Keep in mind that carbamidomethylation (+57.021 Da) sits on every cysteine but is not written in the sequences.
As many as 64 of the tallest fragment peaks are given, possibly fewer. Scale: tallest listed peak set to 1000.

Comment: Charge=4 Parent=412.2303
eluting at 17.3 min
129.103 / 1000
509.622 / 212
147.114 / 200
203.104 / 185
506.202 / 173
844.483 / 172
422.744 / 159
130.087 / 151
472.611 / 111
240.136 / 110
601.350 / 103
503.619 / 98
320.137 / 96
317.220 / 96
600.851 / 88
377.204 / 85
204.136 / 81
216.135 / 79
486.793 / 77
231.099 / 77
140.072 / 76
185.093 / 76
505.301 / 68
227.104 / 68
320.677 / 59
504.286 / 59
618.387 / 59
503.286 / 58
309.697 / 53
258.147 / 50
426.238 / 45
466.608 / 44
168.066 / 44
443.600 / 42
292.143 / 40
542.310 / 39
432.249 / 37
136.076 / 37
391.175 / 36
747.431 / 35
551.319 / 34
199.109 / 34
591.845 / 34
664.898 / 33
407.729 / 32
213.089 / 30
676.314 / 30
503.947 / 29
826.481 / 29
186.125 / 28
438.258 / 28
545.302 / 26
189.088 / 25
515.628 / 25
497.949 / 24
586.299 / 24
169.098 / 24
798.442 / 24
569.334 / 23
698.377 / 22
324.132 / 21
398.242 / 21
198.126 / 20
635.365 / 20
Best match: TESKVEKPEIKTEK
Probability: 99%
Alternatives: none close
Formula: C71H124N18O26
Theoretical neutral mass: 1644.8934 Da
Matched intensity: 65%
Backbone bonds with an ion: 12 of 13
Protein's organism: Trichoplusia ni
Neutral mass: 1644.892 Da
Ions assigned:
- y1-H2O, 129.10
- y1-NH3, 130.09
- y1, 147.11
- int. SK-H2O, 198.13
- int. PE-CO, 199.11
- a2, 203.10
- b2-H2O, 213.09
- int. SK, 216.14
- int. PE, 227.10
- b2, 231.10
- y2-H2O, 258.15
- y5++, 309.70
- y3, 377.20
- parent-H2O++++, 407.73
- y7++, 422.74
- y11+++, 443.60
- y12+++, 472.61
- y8++, 486.79
- y4, 505.30
- y13+++, 515.63
- y9-H2O++, 542.31
- b5, 545.30
- y9++, 551.32
- int. PEIKT, 569.33
- y10-H2O++, 591.85
- y10++, 600.85
- y10++ isotope, 601.35
- y5, 618.39
- b11++, 635.37
- y11++, 664.90
- int. PEIKTE, 698.38
- y6, 747.43
- y7-H2O, 826.48
- y7, 844.48

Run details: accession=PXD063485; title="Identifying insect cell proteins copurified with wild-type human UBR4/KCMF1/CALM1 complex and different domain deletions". Taxonomy: Trichoplusia ni. Conditions of this sample: strain: High Five cells; material: purified recombinant human UBR4/KCMF1/CALM1 complex with copurified insect proteins; extract: HisTrap affinity and size-exclusion purification. The protease here was trypsin. Fragmentation was carried out by HCD, with Orbitrap Exploris 480 as the instrument.